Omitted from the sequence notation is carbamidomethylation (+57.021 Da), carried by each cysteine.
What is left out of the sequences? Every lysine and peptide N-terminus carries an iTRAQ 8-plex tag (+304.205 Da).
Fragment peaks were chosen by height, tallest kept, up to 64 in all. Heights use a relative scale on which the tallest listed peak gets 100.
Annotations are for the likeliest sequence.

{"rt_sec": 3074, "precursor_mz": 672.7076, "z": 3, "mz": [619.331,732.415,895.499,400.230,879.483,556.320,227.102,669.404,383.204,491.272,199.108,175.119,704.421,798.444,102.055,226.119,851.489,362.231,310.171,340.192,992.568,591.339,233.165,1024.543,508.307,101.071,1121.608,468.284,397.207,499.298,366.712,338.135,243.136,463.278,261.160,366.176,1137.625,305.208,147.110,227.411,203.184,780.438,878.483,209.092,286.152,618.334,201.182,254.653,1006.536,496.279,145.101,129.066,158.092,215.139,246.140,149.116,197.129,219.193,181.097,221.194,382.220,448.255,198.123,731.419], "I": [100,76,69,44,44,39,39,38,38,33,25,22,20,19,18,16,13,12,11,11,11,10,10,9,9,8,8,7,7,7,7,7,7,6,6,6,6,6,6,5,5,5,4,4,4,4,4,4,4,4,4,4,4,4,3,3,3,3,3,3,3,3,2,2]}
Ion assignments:
| m/z | ion |
|---|---|
| 101.07 | immonium Q |
| 102.06 | immonium E |
| 158.09 | y1-NH3 |
| 175.12 | y1 |
| 197.13 | int. VP |
| 198.12 | int. PQ-CO |
| 199.11 | int. EP-CO |
| 209.09 | int. EP-H2O |
| 215.14 | int. LE-CO |
| 226.12 | int. PQ |
| 227.10 | int. EP |
| 233.17 | int. LF-CO |
| 243.14 | int. LE |
| 261.16 | int. LF |
| 286.15 | y2-NH3 |
| 362.23 | b1 |
| 382.22 | y3-H2O |
| 383.20 | y3-NH3 |
| 397.21 | int. PELG |
| 400.23 | y3 |
| 448.26 | y8++ |
| 463.28 | a2 |
| 491.27 | b2 |
| 496.28 | int. PELGV |
| 499.30 | y4 |
| 556.32 | y5 |
| 591.34 | a3 |
| 619.33 | b3 |
| 669.40 | y6 |
| 704.42 | a4 |
| 732.42 | b4 |
| 780.44 | y7-H2O |
| 798.44 | y7 |
| 851.49 | a5 |
| 878.48 | y8-NH3 |
| 879.48 | b5 |
| 895.50 | y8 |
| 992.57 | b6 |
| 1006.54 | y9-H2O |
| 1024.54 | y9 |
| 1121.61 | b7 |
| 1137.63 | y10 |
Leading candidate: GEQLFLEPELGVPQR (0.99)
PTMs: only the fixed ones; Elemental formula: C84[13C]7H146N23[15N]O27; Calculated monoisotopic mass: 2015.0994 Da; Precursor error: +0.8 ppm; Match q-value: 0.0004; Species: Capra hircus; Observed mass: 2015.101 Da

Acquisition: Taxon: Capra hircus. Protein cleavage by trypsin. Acquisition was done on Q Exactive HF.